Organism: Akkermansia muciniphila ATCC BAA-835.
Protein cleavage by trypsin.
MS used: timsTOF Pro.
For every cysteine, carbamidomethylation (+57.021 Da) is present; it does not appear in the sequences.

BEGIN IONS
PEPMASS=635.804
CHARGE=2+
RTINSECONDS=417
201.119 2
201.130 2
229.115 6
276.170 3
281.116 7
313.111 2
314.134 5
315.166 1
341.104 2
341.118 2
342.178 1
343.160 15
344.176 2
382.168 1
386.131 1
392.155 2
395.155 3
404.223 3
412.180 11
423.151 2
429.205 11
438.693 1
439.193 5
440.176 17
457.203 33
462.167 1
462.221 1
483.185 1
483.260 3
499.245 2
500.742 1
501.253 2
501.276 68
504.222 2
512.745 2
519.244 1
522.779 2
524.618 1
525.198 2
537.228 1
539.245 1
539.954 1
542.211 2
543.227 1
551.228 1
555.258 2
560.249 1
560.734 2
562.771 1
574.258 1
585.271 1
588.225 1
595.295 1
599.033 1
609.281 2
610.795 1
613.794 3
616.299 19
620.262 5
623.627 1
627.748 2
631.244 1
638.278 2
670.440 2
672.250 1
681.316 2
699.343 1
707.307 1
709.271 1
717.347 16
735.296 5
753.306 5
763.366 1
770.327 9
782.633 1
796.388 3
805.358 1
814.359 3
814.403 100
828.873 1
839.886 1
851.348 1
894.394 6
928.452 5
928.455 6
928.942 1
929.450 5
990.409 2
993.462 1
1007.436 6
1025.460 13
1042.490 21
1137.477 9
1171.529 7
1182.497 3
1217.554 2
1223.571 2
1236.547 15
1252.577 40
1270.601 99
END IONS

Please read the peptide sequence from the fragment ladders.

The neutral mass of the precursor (m/z 635.804, 2+) is 1269.593 Da.

We read the y series from the C-terminus, starting from water plus a proton (19.018):
y2 276.170: +257.152 = a gap (could be E + K, or R + T, in either order)
y3 404.223: +128.053 = Q
y4 501.276: +97.053 = P
y5 616.299: +115.023 = D
y6 717.347: +101.048 = T
y7 814.403: +97.056 = P
y8 928.452: +114.049 = N
y9 1042.490: +114.038 = N
y10 1171.529: +129.039 = E
Interval from the last y ion to the full peptide (MH+): 99.07 = V

b-ion series, N-terminus onward, starting at 1.007 (a proton):
b2 229.115: +228.108 = a gap (could be D + L/I, or E + V, or M + P, in either order)
b3 343.160: +114.045 = N
b4 457.203: +114.043 = N
b 770.327: +313.124 = a stretch of undetermined residues

Partial sequence: VENNPTDPQ{257.152}.

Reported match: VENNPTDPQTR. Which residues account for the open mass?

TR accounts for the 257.152 gap (calc. 257.149).
The peptide's calculated mass is 1269.595 Da.

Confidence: 99%
Fragment matches:
b2 229.115
y2 276.170
int(PTD) 314.134
a3 315.166
b3 343.160
y3 404.223
a4 429.205
b4-H2O 439.193
b4-NH3 440.176
b4 457.203
y4-H2O 483.260
y4 501.276
y9-H2O++ 512.745
b5-NH3 537.228
int(PTDPQ) 539.245
y5 616.299
b6-NH3 638.278
y6-H2O 699.343
y6 717.347
b7-NH3 753.306
b7 770.327
y7-H2O 796.388
y7 814.403
y8 928.452
y8 iso1 929.450
y9-NH3 1025.460
y9 1042.490
y10 1171.529
prec 1270.601